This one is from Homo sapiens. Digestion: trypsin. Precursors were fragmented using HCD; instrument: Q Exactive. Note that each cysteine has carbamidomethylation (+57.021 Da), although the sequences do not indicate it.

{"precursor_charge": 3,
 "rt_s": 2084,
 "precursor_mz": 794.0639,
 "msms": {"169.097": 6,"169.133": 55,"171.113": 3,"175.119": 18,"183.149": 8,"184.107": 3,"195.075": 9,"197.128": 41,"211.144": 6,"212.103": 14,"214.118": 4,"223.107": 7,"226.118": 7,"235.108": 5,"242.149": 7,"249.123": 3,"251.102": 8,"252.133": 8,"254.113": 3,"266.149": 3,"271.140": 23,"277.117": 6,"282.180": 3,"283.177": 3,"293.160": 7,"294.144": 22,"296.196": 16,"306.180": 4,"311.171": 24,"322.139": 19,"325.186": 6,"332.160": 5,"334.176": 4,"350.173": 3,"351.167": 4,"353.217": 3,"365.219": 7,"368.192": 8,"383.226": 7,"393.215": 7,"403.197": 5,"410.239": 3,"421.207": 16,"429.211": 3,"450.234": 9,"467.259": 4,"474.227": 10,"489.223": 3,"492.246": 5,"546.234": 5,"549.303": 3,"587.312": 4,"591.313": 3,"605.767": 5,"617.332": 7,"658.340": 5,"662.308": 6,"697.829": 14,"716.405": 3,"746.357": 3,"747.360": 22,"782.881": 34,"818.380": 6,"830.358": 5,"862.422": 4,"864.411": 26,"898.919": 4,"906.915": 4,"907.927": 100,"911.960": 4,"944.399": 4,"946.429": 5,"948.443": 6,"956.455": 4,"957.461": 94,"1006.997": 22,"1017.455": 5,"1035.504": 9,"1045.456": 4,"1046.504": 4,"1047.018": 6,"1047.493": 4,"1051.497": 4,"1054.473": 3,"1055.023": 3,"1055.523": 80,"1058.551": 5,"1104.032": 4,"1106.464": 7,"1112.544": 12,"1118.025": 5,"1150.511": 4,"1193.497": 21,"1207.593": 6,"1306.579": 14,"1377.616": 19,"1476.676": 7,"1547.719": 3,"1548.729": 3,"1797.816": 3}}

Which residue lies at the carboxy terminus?
Arginine [R].

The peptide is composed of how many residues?
The peptide is 21 residues long.

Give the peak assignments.
175.12 y1 +R | 605.77 y9^2 | 662.31 y10^2 +L | 697.83 y11^2 +A | 747.36 y12^2 +V | 782.88 y13^2 +A | 864.41 y14^2 +Y | 907.93 y15^2 +S | 957.46 y16^2 +V | 1007.00 y17^2 +V | 1055.52 y18^2 +P | 1112.54 y19^2 +N | 271.14 b3 +GVN | 368.19 b4 +P | 467.26 b5 +V | 474.23 y3-NH3 | 587.31 y4-NH3 | 658.34 y5-NH3 | 818.38 y6-NH3 | 946.43 y7-NH3 | 1106.46 y8-NH3 | 1193.50 y9-NH3 | 1306.58 y10-NH3 | 1377.62 y11-NH3 | 1476.68 y12-NH3 | 1547.72 y13-NH3 | 1797.82 y15-NH3 | 898.92 y15-H2O^2 | 1047.02 y18-NH3^2 | 1104.03 y19-NH3^2 | 254.11 b3-NH3 | 351.17 b4-NH3 | 450.23 b5-NH3 | 549.30 b6-NH3 | 169.13 PV-CO internal | 171.11 AV internal | 184.11 NP-CO internal | 197.13 PV internal | 212.10 NP internal | 214.12 VN internal | 223.11 SY-CO internal | 235.11 YA internal | 242.15 AVA internal | 251.10 SY internal | 296.20 PVV internal | 311.17 VNP internal | 322.14 SYA internal | 332.16 VSY-H2O internal | 334.18 YAV internal | 350.17 VSY internal | 410.24 VNPV internal | 421.21 VSYA internal | 617.33 PVVSYA internal | 1548.73 y13-NH3 13C

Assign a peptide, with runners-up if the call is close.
{"GVNPVVSYAVALSCQCALCRR": 0.99}